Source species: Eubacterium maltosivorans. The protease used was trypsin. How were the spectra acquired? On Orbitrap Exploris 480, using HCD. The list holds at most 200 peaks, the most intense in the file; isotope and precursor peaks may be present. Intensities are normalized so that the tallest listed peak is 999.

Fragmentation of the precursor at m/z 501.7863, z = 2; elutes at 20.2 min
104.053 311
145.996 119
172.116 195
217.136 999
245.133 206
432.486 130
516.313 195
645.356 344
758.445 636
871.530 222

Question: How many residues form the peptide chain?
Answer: It has 8 residues.

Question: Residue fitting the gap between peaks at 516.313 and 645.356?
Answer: Gap of 129.043 observed, consistent with residue mass 129.043 for glutamate (E).

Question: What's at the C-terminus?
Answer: K, lysine.

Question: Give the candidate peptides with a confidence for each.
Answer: MLIEQLQK
Conf.: 99%
Other possibilities: nothing close

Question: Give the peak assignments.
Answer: M immonium at 104.053, a2 at 217.136, b2 at 245.133, y4 at 516.313, y5 at 645.356, y6 at 758.445, y7 at 871.530